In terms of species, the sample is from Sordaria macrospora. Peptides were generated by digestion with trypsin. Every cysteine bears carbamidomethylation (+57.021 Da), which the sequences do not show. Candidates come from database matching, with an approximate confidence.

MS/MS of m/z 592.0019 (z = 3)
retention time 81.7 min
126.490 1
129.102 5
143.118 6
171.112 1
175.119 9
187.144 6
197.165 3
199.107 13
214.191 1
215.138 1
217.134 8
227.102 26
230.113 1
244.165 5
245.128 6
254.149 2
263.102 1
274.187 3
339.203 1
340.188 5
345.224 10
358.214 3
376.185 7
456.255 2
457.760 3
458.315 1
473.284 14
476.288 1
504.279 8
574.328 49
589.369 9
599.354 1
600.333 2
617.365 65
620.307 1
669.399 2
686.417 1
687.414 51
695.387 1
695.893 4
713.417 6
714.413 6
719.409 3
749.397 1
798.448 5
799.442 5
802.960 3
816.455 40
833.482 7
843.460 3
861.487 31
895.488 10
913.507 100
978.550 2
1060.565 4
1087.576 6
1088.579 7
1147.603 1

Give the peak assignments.
y(1) = 175.119; y(2) = 274.187; y(3) = 345.224; y(4) = 473.284; y(5) = 574.328; y(6) = 687.414; y(7) = 816.455; y(8) = 913.507; y(9) = 1060.565; b(4) = 504.279; b(5) = 617.365; b(6) = 714.413; b(7) = 861.487; b(9) = 1087.576; y(4)-NH3 = 456.255; y(6)-H2O = 669.399; y(7)-H2O = 798.448; y(8)-H2O = 895.488; b(3)-H2O = 339.203; b(3)-NH3 = 340.188; b(5)-H2O = 599.354; b(5)-NH3 = 600.333; a(2) = 214.191; a(4) = 476.288; a(5) = 589.369; int(AV-CO) = 143.118; int(AV) = 171.112; int(LT-CO) = 187.144; int(PE-CO) = 199.107; int(LT) = 215.138; int(PF-CO) = 217.134; int(PE) = 227.102; int(TQ) = 230.113; int(PF) = 245.128; int(DF) = 263.102; int(FLP) = 358.214; int(LDF) = 376.185; b(9) M+1 = 1088.579

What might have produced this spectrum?
#1 KLDFLPFPELTQAVR	0.99

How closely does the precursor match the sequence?
The computed m/z is 592.0014; the error is therefore +0.8 ppm.